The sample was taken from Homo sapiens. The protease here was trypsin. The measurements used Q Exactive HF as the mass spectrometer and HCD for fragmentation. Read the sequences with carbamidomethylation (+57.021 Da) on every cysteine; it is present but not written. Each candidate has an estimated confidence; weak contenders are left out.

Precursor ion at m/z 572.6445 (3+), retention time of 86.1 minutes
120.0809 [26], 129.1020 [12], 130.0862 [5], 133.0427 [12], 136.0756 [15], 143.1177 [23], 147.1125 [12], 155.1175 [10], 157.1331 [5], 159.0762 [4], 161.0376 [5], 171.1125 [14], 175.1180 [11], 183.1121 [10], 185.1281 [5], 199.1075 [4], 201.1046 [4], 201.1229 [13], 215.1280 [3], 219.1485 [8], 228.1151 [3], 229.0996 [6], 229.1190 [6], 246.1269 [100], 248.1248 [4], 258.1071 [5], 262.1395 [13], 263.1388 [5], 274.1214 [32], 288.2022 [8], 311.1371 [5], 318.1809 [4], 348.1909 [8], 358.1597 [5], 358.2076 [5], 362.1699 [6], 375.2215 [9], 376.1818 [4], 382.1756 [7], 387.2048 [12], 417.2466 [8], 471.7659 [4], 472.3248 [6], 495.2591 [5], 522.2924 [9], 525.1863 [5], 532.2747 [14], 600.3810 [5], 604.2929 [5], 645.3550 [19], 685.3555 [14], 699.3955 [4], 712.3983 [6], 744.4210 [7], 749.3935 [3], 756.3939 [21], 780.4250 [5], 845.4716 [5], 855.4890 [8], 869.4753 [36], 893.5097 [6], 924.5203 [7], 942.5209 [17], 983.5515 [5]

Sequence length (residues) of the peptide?
The peptide has 15 residues.

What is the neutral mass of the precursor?
Neutral mass = 3 × (m/z − 1.00728) = 1714.912 Da.

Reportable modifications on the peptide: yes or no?
No modification to report.

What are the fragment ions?
y1 = 175.12, y2 = 288.20, y6 = 744.42, y7 = 845.47, y8 = 942.52, y8^2+ = 471.77, b2 = 171.11, b3 = 318.18, b4 = 417.25, b5 = 532.27, b6 = 645.36, y8-H2O = 924.52, b7-H2O = 756.39, a2 = 143.12, int(DLE) = 358.16, int(FVD) = 362.17, F immonium = 120.08

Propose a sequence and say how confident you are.
AVFVDLEPTVIDEIR
Confidence in the match: very strong, 99%
Apparently also in the isolation window: CLLAYFLDK [z=2] - y1 = 147.11, y2 = 262.14, b2 = 274.12, y3 = 375.22, b3 = 387.20, y4 = 522.29, y5 = 685.36, y7 = 869.48